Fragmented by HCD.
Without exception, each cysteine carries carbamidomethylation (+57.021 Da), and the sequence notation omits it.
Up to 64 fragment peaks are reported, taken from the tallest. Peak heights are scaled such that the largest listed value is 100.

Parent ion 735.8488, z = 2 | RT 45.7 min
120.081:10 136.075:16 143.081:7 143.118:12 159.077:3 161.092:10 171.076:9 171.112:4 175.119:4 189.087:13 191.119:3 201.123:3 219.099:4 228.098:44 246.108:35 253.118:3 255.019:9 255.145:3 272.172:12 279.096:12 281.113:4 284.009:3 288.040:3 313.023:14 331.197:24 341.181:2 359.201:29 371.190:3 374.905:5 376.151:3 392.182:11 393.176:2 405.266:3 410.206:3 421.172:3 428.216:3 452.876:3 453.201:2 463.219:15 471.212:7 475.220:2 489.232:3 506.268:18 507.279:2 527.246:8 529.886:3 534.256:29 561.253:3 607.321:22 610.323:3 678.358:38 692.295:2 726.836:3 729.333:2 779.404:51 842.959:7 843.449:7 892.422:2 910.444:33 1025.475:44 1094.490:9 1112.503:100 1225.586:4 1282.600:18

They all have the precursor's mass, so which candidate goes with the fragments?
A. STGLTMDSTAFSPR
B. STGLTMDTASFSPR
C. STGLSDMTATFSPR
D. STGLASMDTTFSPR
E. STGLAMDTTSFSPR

STGLSDMTATFSPR, option C. For the b and y ions, the match counts are 10 for A, 9 for B, 16 for C, 10 for D and 10 for E.

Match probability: 99%
Peak identities:
1112.50 → b11
779.40 → y7
228.10 → b3-18
1025.48 → y9
678.36 → y6
246.11 → b3
910.44 → y8
359.20 → y3
607.32 → y5
1282.60 → y12
506.27 → y4
189.09 → b2
272.17 → y2
143.12 → int. GL-28
161.09 → a2
120.08 → imm(F)
171.08 → b2-18
1094.49 → b11-18
171.11 → int. GL
1225.59 → y11
175.12 → y1
726.84 → p-18^2+
255.15 → y2-17
428.22 → b5-18
201.12 → int. LS
561.25 → b6
159.08 → int. TG
341.18 → b4-18
692.30 → b7